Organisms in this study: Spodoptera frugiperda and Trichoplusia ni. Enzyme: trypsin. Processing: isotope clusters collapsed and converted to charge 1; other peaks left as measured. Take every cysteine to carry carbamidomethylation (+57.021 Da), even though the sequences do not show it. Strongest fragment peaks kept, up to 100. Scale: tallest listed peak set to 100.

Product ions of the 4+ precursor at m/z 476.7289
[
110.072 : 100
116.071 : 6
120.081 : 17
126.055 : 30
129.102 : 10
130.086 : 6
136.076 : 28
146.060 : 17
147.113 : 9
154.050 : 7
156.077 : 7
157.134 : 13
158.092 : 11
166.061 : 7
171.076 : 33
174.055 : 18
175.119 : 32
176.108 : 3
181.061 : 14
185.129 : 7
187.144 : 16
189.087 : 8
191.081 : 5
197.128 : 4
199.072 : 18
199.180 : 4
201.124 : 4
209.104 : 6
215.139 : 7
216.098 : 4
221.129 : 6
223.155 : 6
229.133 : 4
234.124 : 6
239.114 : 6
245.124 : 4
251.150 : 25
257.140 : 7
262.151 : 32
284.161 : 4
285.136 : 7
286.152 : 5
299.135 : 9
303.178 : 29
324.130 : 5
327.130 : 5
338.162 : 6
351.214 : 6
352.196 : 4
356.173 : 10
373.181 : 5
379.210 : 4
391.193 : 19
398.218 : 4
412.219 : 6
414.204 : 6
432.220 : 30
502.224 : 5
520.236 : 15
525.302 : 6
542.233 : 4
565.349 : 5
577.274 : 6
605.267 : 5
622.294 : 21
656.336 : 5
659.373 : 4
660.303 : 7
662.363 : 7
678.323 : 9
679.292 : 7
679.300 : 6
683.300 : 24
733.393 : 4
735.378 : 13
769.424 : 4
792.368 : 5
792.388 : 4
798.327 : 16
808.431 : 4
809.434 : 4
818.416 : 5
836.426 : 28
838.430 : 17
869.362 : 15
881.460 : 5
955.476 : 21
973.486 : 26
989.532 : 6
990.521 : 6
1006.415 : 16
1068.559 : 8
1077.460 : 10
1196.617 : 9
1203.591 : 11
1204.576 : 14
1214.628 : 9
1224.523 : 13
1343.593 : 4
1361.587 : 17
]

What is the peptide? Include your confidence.
QSTLLHFAHADYEESR
Assignment confidence: 0.99
Could also be: nothing close

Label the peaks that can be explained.
110.072: immonium H, 120.081: immonium F, 136.076: immonium Y, 158.092: y1-NH3, 171.076: internal-ST-H2O, 175.119: y1, 187.144: internal-TL-CO, 189.087: internal-ST, 197.128: internal-TL-H2O, 199.072: b2-NH3, 209.104: internal-AH, 215.139: internal-TL, 216.098: b2, 223.155: internal-LH-CO, 245.124: y2-NH3, 251.150: internal-LH, 257.140: internal-HF-CO, 262.151: y2, 285.136: internal-HF, 299.135: b3-H2O, 324.130: internal-HAD, 356.173: internal-HFA, 373.181: y3-H2O, 391.193: y3, 398.218: internal-LHF, 412.219: b4-H2O, 502.224: y4-H2O, 520.236: y4, 525.302: b5-H2O, 662.363: b6-H2O, 683.300: y5, 798.327: y6, 809.434: b7-H2O, 869.362: y7, 881.460: b8-NH3, 1006.415: y8, 1077.460: y9, 1203.591: b11-H2O, 1204.576: b11-NH3, 1224.523: y10, 1361.587: y11

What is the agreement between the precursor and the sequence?
The mass error is +0.2 ppm, as the calculated m/z is 476.7288.

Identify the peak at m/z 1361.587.
The signal at m/z 1361.587 is annotated y11: the last 11 residues (HFAHADYEESR), charge 1+.

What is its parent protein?
Protein suppressor of forked (LOC118280369, A0A9R0DJ45, Spodoptera frugiperda), residues 337 to 352; number of other genes with the same peptide: 1.

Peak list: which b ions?
b2.